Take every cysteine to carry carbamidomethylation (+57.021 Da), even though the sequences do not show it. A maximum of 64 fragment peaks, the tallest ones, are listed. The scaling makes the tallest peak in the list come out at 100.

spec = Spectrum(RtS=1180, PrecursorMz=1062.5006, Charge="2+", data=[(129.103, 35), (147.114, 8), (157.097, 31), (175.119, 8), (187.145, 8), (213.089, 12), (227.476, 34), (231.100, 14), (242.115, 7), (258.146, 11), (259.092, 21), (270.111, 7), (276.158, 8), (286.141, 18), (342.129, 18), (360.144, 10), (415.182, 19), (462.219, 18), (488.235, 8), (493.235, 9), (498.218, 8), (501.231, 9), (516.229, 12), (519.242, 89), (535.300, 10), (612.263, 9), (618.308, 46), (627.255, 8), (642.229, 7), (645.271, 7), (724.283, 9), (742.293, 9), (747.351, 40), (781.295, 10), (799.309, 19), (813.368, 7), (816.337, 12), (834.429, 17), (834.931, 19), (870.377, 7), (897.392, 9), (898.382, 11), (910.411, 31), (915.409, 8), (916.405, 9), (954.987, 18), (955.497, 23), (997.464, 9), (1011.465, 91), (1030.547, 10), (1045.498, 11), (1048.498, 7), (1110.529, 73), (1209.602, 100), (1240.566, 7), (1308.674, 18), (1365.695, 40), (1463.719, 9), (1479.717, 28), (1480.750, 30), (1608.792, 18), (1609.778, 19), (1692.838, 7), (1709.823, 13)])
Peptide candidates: {"GVEETENGVVVTYEVGGEEK": "99%"}
Elemental formula: C90H142N22O37 | Monoisotopic mass: 2122.9906 Da | Precursor error: -1.9 ppm | Share of listed intensity explained: 71% | Bonds covered: 17 of 19 | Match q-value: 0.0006 | Observed mass: 2122.987 Da | Order not fixed by the main ion series: G1-V2, G17-E18
Fragment annotation:
- a2, 129.10
- y1, 147.11
- b2, 157.10
- a3, 258.15
- internal EE, 259.09
- y2, 276.16
- b3, 286.14
- b4, 415.18
- y4, 462.22
- a5, 488.24
- b5-18, 498.22
- y5-18, 501.23
- b5, 516.23
- y5, 519.24
- y6, 618.31
- b6-18, 627.26
- b6, 645.27
- b7-17, 742.29
- y7, 747.35
- b8-17, 799.31
- b8, 816.34
- b9-18, 897.39
- b9-17, 898.38
- y8, 910.41
- b9, 915.41
- b9 13C, 916.41
- b10-17, 997.46
- y9, 1011.47
- y10, 1110.53
- y11, 1209.60
- y12, 1308.67
- y13, 1365.70
- y14, 1479.72
- y15, 1608.79
- y16, 1709.82

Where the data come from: Digestion: trypsin. Measured on Q Exactive HF (HCD).